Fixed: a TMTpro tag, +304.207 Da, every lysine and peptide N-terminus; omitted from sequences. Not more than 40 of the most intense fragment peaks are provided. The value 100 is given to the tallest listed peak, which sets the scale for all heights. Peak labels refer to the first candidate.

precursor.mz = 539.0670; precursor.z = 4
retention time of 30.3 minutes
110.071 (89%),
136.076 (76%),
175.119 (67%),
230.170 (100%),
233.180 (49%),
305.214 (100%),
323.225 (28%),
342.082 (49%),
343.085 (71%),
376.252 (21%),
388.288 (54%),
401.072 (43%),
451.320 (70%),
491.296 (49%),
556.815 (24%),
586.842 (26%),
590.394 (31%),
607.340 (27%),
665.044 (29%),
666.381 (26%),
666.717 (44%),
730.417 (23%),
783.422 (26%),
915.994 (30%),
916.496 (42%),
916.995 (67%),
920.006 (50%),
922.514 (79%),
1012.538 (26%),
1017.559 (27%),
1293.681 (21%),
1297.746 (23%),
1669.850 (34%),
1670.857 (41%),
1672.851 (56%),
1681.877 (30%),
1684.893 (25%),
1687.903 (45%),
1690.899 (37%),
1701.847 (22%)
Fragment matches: y1 at 451.320 | y7 2+ at 586.842 | b3 2+ at 491.296 | b4 2+ at 556.815 | b5 2+ at 607.340 | y2-NH3 at 590.394 | Y immonium at 136.076 | cleaved tag at 305.214
Suggested sequence: KEDMTYAVRK, 90%
Molecular formula: C77[13C]21H164N18[15N]6O26S; Calculated monoisotopic mass: 2152.2496 Da; Matched intensity: 23%; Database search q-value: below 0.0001; Species: Homo sapiens; Observed mass: 2152.239 Da

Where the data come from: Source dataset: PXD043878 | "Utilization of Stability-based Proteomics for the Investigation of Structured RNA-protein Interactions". The sample analysed here came from Homo sapiens. Conditions of this sample: strain: LNCaP; material: nuclear lysate. Digestion enzyme: trypsin. Run on Orbitrap Exploris 480, fragmented with HCD.